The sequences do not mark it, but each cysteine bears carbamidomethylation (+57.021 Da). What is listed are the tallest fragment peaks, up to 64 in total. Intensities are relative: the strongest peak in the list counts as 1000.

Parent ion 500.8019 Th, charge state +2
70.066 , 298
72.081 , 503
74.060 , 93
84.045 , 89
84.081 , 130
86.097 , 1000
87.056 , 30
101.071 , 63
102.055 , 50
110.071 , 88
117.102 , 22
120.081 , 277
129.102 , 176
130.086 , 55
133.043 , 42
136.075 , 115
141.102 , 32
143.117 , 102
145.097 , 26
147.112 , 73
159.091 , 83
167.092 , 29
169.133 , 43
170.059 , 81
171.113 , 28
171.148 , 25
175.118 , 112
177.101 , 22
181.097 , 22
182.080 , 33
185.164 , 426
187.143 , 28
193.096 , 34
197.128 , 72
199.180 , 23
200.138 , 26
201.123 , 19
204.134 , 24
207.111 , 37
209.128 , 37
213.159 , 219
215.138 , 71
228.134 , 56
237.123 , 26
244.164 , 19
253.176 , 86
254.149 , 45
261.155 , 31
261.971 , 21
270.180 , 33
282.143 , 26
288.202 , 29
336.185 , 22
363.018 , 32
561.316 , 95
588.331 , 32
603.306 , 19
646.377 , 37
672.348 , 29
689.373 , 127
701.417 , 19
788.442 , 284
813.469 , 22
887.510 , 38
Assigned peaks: {"imm(L/I)": 86.097, "imm(V)": 72.081, "a2": 185.164, "y6": 788.442, "b2": 213.159, "y5": 689.373, "y1": 175.118, "y4": 561.316, "imm(Q-NH3)": 84.045, "imm(Q)": 101.071, "int(VQ)": 228.134, "imm(C(cam))": 133.043, "y7": 887.510, "y2": 288.202, "y5-NH3": 672.348, "int(VQ-CO)": 200.138}
Candidate sequences:
1. LVVQCLLR (very strong, 99%)
Chemical formula: C44H81N13O11S
Monoisotopic mass: 999.5899 Da
Share of listed intensity explained: 53%
Cleavages seen: 6 of 7
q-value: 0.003
Specificity: one end was not made by the enzyme
Order not fixed by the main ion series: C5-L6

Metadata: Conditions of this sample: material: liver. Digest: trypsin. Precursor fragmentation: HCD.